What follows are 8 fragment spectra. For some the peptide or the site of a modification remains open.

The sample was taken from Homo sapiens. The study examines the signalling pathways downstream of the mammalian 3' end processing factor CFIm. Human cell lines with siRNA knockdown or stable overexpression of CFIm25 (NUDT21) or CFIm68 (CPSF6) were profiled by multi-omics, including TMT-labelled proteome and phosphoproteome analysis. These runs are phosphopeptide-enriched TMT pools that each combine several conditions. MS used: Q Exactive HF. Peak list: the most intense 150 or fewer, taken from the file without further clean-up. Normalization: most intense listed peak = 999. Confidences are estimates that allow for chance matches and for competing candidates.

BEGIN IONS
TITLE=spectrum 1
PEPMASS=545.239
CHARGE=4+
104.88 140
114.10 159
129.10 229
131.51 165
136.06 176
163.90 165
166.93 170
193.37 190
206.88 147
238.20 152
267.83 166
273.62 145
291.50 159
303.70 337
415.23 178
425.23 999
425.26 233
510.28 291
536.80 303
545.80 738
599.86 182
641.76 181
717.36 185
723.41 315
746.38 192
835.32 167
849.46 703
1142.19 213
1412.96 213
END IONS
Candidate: no peptide assigned

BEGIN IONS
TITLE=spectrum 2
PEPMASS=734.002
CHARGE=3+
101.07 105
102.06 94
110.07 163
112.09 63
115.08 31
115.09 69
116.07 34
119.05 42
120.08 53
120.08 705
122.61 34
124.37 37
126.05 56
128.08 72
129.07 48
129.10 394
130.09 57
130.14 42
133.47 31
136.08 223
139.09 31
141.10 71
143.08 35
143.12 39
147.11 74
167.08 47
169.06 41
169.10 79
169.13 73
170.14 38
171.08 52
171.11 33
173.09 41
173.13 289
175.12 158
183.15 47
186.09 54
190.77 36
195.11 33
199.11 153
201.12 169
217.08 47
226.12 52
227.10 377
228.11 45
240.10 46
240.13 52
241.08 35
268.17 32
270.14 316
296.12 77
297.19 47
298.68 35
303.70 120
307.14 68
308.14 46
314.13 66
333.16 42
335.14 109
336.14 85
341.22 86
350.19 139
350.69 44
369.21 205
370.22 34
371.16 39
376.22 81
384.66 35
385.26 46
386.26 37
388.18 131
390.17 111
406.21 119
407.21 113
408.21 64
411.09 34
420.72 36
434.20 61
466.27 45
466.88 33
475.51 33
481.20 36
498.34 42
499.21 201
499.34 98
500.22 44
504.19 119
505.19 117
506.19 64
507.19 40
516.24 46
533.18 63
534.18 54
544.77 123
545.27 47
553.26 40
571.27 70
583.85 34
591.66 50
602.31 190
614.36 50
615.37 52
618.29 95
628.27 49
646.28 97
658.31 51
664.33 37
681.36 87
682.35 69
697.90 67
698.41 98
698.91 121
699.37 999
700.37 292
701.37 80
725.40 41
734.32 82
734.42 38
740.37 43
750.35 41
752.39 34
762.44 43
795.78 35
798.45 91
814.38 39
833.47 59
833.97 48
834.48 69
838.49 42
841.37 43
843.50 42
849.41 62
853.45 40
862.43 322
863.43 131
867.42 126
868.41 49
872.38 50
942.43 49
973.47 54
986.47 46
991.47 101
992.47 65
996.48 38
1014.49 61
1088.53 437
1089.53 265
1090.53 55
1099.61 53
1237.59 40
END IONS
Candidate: none found

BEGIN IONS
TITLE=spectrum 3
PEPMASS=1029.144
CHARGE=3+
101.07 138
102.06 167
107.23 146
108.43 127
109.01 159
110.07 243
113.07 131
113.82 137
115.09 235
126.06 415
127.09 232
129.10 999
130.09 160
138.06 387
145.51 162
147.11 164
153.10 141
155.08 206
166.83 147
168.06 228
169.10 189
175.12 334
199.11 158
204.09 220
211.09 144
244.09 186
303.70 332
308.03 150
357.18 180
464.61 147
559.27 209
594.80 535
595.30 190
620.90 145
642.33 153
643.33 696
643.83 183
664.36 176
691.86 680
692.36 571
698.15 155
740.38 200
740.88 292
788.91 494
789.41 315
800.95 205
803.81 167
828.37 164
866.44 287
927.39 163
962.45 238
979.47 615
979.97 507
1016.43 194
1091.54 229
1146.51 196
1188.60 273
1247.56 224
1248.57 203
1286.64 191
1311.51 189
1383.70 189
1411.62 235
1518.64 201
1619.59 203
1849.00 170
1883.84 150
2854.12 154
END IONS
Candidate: no confident match

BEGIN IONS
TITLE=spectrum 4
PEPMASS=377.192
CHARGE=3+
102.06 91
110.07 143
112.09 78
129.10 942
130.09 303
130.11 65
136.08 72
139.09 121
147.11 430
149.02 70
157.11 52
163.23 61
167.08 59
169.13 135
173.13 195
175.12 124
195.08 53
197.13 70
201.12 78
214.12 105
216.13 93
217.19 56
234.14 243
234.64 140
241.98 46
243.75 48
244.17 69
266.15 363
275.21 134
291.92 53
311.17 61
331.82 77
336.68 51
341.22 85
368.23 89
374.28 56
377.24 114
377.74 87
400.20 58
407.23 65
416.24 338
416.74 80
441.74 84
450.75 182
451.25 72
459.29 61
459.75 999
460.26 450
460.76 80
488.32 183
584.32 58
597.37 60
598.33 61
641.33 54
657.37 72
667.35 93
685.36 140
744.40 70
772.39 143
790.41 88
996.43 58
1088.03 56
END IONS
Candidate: no peptide assigned

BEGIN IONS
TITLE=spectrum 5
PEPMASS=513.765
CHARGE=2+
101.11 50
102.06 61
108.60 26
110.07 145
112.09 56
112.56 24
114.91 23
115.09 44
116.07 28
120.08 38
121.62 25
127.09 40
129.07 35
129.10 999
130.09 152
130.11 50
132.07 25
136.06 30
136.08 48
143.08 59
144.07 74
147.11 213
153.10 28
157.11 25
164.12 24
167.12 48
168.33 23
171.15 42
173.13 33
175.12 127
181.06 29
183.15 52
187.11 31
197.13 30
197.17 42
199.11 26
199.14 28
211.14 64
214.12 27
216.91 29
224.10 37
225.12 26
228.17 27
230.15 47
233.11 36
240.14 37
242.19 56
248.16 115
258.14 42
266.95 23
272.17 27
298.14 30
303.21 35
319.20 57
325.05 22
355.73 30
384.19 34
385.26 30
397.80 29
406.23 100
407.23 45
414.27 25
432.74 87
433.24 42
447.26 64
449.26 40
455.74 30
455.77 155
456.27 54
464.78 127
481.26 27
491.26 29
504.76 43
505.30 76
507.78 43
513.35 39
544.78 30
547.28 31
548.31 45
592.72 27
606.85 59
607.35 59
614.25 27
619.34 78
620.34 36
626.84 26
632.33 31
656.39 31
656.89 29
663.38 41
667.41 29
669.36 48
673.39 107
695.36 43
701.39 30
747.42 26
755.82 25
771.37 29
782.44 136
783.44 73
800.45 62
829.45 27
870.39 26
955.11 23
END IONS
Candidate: KIS(+79.97)AGETIK
ID confidence: fair
Also possible: KISAGET(+79.97)IK (speculative)
Too few site-determining ions to place the modification firmly.
Peak labels, taking the likeliest candidate: 129.10 y1-H2O, 147.11 y1, 130.09 y1-NH3, 782.44 b8-H3PO4, 464.78 prec-H3PO4++, 783.44 b8-H3PO4 M+1, 800.45 y8-H3PO4, 102.06 Imm-E, 242.19 b2, 130.11 y1-H2O M+1, 101.11 a1, 669.36 b7-H3PO4, 504.76 prec-H2O++

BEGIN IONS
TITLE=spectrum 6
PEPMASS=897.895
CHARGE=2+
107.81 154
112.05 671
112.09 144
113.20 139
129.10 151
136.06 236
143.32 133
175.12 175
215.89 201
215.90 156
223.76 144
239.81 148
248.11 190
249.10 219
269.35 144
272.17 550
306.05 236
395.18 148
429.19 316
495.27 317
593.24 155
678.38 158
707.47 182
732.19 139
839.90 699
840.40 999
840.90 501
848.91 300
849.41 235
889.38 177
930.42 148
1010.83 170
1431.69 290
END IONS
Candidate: unidentified

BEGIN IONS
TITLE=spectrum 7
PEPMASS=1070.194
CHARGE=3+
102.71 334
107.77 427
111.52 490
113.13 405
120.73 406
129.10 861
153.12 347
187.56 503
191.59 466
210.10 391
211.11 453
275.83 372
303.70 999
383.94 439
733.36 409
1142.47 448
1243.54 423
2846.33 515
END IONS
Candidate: unidentified

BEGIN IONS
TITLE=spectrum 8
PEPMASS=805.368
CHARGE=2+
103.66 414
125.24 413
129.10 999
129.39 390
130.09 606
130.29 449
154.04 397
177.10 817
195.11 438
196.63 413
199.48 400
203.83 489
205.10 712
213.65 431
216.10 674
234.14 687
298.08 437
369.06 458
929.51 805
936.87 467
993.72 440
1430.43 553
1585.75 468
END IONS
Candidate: none found